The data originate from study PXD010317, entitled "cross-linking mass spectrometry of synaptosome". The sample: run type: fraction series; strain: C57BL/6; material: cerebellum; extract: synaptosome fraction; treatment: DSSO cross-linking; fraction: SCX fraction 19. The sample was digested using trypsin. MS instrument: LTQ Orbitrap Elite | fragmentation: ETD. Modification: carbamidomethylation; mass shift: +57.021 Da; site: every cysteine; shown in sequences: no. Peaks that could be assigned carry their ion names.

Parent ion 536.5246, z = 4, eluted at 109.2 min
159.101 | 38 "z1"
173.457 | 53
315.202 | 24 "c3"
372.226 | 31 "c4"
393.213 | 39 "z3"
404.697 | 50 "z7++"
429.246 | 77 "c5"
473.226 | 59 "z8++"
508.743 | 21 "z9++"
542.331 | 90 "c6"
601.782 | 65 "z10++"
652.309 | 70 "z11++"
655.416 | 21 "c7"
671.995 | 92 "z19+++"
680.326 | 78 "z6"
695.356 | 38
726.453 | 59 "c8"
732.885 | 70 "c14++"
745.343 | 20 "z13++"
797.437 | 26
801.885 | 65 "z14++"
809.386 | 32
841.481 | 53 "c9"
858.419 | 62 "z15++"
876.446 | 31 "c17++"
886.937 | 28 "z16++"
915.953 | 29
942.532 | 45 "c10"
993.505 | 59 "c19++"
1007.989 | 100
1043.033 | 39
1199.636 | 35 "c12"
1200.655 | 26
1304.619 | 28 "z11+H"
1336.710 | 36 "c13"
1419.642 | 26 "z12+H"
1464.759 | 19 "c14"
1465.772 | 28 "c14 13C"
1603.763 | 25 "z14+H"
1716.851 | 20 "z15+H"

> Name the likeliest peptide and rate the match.
LSPGGLLADTWAHQEGTHPR, 99%

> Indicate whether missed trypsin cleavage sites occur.
Missed cleavages: none.

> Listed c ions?
c3, c4, c5, c6, c7, c8, c9, c10, c12, c13, c14, c17 and c19.